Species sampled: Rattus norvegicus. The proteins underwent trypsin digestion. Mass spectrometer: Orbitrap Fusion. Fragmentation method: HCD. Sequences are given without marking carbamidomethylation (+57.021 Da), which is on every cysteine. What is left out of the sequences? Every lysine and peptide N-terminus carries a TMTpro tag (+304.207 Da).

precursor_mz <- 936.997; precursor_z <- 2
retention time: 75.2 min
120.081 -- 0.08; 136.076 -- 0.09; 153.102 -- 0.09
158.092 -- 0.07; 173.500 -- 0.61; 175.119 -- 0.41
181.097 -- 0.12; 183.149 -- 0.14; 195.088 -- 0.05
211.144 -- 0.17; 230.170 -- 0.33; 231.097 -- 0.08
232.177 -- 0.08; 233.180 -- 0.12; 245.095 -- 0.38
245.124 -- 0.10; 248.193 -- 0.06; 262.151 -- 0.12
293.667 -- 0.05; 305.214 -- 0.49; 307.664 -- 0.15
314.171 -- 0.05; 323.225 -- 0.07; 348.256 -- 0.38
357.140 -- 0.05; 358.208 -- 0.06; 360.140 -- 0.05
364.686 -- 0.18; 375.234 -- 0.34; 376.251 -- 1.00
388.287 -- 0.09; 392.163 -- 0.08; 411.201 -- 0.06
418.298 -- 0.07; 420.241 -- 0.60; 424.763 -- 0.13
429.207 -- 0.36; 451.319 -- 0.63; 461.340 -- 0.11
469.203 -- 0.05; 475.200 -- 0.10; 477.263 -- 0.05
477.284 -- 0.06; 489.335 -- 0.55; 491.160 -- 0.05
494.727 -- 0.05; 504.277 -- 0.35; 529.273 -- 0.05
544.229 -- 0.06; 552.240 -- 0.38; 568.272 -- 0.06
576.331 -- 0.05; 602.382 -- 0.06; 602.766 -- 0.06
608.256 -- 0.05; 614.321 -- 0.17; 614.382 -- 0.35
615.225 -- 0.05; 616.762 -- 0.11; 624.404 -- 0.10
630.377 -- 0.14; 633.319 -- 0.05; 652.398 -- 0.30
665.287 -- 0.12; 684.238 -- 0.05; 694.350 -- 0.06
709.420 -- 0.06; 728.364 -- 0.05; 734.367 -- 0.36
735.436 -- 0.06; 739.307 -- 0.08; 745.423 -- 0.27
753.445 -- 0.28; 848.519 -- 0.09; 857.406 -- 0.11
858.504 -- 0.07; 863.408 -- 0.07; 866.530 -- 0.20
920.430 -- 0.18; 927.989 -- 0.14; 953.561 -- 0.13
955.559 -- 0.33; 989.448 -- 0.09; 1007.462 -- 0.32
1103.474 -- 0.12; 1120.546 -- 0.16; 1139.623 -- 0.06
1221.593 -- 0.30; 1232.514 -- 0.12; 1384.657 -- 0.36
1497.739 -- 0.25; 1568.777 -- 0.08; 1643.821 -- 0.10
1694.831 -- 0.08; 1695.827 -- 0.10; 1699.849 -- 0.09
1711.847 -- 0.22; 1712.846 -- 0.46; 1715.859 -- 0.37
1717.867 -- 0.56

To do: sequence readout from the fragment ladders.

From precursor m/z 936.997 and charge 2+, the neutral mass comes to 1871.979 Da.

Here is the y series, read from the C-terminus and starting from water plus a proton (19.018):
y1 175.119: +156.101 = R
y2 262.151: +87.032 = S
y3 375.234: +113.083 = L/I
y4 504.277: +129.043 = E
y5 633.319: +129.042 = E
y6 734.367: +101.048 = T
y7 863.408: +129.041 = E
y8 920.430: +57.022 = G
y9 1007.462: +87.032 = S
y10 1120.546: +113.084 = L/I
y11 1221.593: +101.047 = T
y12 1384.657: +163.064 = Y
y13 1497.739: +113.082 = L/I
From the last y ion to the whole peptide (MH+): 375.25 = A with the terminal +304.21

In the b series, reading runs from the N-terminus and begins at a proton (1.007):
b1 376.251: +375.244 = A with the terminal +304.21
b2 489.335: +113.084 = L/I
b3 652.398: +163.063 = Y
b4 753.445: +101.047 = T
b5 866.530: +113.085 = L/I
b6 953.561: +87.031 = S
b? 1139.623: +186.062 = perhaps W, or A + D, or E + G (order unknown)

The peptide matched here is ALYTLSGETEELSR; its mass is calculated as 1871.980 Da. The steps do not tell L from I, so the letters chosen there are not shown by the ladders.

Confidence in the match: confident, 99%
Marked peaks:
Y immonium	136.08
y(1)-NH3	158.09
y(1)	175.12
y(2)-NH3	245.12
y(2)	262.15
cleaved tag	305.21
a(1)	348.26
y(3)-NH3	358.21
internal ETE	360.14
y(3)	375.23
b(1)	376.25
a(2)	461.34
b(2)	489.34
y(4)	504.28
a(3)	624.40
y(5)	633.32
b(3)	652.40
y(6)	734.37
b(4)-H2O	735.44
b(4)	753.45
b(5)-H2O	848.52
y(7)	863.41
b(5)	866.53
y(8)	920.43
prec-H2O^2	927.99
b(6)	953.56
y(9)-H2O	989.45
y(9)	1007.46
y(10)	1120.55
b(8)	1139.62
y(11)	1221.59
y(12)	1384.66
y(13)	1497.74